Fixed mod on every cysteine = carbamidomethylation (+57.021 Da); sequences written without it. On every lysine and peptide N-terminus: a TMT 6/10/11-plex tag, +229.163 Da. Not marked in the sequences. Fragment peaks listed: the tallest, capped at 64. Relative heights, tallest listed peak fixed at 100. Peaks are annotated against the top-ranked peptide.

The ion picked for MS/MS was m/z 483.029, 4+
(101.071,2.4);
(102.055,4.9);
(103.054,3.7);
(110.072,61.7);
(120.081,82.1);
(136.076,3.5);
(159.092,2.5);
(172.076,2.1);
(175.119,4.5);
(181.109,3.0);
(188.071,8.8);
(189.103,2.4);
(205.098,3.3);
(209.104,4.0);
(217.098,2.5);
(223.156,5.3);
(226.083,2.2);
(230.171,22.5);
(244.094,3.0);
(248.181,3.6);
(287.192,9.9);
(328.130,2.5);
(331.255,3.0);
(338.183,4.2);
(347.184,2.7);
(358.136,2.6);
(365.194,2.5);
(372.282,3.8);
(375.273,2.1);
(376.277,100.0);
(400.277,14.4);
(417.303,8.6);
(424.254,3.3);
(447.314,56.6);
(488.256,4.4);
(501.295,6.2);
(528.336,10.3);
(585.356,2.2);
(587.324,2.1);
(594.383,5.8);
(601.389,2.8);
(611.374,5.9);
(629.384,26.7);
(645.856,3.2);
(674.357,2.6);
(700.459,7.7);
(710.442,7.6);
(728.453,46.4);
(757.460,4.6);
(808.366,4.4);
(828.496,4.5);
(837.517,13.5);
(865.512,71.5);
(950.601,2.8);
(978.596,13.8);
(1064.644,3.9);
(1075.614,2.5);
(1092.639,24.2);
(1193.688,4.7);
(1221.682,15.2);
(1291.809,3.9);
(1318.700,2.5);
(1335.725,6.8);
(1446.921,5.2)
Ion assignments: 376.277 y1+ +K | 447.314 y2+ +A | 594.383 y3+ +F | 287.192 b1+ +G | 400.277 b2+ +L | 528.336 b3+ +Q | 629.384 b4+ +T | 728.453 b5+ +V | 865.512 b6+ +H | 978.596 b7+ +I | 1092.639 b8+ +N | 1221.682 b9+ +E | 1335.725 b10+ +N | 611.374 b4-H2O+ | 710.442 b5-H2O+ | 424.254 b6-H2O++ | 1075.614 b8-NH3+ | 1318.700 b10-NH3+ | 372.282 a2+ | 601.389 a4+ | 700.459 a5+ | 837.517 a6+ | 950.601 a7+ | 1064.644 a8+ | 1193.688 a9+ | 226.083 internal-NE-H2O | 244.094 internal-NE | 338.183 internal-TVH | 358.136 internal-NEN | 365.194 internal-HIN | 101.071 Imm-Q | 102.055 Imm-E | 110.072 Imm-H | 120.081 Imm-F | 230.171 whole tag
Peptide: GLQTVHINENFAK
Conf.: 99%
Theoretical neutral mass: 1928.0885 Da | Intensity explained: 85% | Cleavages seen: 12 of 12 | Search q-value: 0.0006 | Protein match: SNW domain-containing protein 1 (SNW1, Q13573) | Residues the ladder does not order: none

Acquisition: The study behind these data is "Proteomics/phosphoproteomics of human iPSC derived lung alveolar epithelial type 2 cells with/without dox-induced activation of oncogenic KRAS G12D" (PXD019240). The biological source of the sample is Homo sapiens. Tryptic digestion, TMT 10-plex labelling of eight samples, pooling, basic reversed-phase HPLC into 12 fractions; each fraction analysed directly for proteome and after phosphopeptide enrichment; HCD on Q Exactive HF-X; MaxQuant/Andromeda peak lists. The sample: strain: iPSC line with NKX2-1 GFP and SFTPC tdTomato reporters; material: iPSC-derived alveolar epithelial type 2 cells; genotype: doxycycline-inducible KRAS G12D in AAVS1; extract: whole proteome; tmt mix: doxycycline vs vehicle. The digest was prepared with trypsin. Instrument used: Q Exactive HF-X. Multiply charged fragments may be listed at their singly charged m/z, since the data were charge-deconvoluted.